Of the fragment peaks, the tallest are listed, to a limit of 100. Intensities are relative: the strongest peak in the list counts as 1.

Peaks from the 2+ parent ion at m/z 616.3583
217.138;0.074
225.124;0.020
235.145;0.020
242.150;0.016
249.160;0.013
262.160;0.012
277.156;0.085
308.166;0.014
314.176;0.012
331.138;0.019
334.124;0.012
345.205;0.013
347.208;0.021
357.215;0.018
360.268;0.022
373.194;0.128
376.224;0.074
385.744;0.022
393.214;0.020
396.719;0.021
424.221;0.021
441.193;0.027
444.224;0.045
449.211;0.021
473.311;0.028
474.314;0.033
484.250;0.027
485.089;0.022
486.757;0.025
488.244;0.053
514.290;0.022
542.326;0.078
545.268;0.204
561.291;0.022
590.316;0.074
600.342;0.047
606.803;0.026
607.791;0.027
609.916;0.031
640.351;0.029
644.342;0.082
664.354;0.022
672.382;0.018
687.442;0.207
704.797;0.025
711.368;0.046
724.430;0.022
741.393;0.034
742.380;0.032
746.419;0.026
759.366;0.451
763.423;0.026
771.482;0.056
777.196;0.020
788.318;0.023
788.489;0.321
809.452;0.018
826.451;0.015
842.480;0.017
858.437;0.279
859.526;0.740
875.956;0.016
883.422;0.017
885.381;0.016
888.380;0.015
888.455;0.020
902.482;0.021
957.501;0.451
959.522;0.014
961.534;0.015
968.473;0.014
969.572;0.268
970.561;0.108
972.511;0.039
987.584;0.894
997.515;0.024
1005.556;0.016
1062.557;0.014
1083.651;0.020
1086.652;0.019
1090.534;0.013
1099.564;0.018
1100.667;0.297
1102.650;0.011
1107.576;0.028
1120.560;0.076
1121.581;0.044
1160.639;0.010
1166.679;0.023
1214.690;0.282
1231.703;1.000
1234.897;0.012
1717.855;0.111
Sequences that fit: {"MLQATK[+86.0368]NVLK": "very likely, 90%"}
Modified residues: hydroxyisobutyrylation on K6
Calculated monoisotopic mass: 1230.7006 Da
Precursor error: +1.2 ppm
Explained intensity: 58%
Species: Mus musculus
Stretches of unproven order: N7-V8, L9-K10
Annotation: 217.138 is a2, 242.150 is LQ internal, 373.194 is b3, 385.744 is y6-H2O²⁺, 444.224 is b4, 473.311 is y4, 486.757 is b8²⁺, 542.326 is y9-NH3²⁺, 545.268 is b5, 687.442 is y5, 741.393 is b6-H2O, 742.380 is b6-NH3, 788.489 is y6, 859.526 is y7, 969.572 is y8-H2O, 970.561 is y8-NH3, 972.511 is b8, 987.584 is y8, 1083.651 is y9-NH3, 1100.667 is y9, 1231.703 is p

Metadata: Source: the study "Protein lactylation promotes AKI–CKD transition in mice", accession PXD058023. Biological source: Mus musculus. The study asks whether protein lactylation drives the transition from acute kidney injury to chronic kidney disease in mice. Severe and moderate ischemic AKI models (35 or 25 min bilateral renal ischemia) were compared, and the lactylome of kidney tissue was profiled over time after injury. Sample conditions: material: kidney. Digested with trypsin. The experiment used timsTOF Pro as its mass spectrometer. Peaks come from MaxQuant's processed lists, in which most multiply charged fragments are given as 1+.